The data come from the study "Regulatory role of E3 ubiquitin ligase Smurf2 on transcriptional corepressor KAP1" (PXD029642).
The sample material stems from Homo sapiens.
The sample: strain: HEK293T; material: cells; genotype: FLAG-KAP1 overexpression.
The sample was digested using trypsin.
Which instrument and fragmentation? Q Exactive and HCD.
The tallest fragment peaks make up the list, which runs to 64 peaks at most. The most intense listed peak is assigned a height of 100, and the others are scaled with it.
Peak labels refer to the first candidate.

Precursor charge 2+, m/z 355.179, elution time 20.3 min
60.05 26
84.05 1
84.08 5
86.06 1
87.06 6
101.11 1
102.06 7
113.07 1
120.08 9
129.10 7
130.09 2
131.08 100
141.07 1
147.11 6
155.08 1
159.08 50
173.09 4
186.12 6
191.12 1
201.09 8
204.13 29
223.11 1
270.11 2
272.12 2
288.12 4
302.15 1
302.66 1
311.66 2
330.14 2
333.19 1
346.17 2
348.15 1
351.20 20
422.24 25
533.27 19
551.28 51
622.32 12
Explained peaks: 60.05 -> a1; 84.05 -> immonium E-H2O; 84.08 -> immonium K-NH3; 101.11 -> immonium K; 102.06 -> immonium E; 120.08 -> immonium F; 129.10 -> y1-H2O; 130.09 -> y1-NH3; 131.08 -> a2; 141.07 -> b2-H2O; 147.11 -> y1; 159.08 -> b2; 173.09 -> int(AE-CO); 186.12 -> y2-H2O; 201.09 -> int(AE); 204.13 -> y2; 270.11 -> b3-H2O; 272.12 -> int(AEA); 288.12 -> b3; 302.66 -> y6-H2O 2+; 311.66 -> y6 2+; 330.14 -> int(EAF-H2O); 333.19 -> y3-H2O; 346.17 -> prec-H2O 2+; 348.15 -> int(EAF); 351.20 -> y3; 422.24 -> y4; 533.27 -> y5-H2O; 551.28 -> y5; 622.32 -> y6
Top hit: SAEAFGK (confidence 0.99)
Share of listed intensity explained: 97%
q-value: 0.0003
Protein match: Transcription intermediary factor 1-beta (TRIM28, Q13263)
Protein positions: 401-407
Neutral mass: 708.343 Da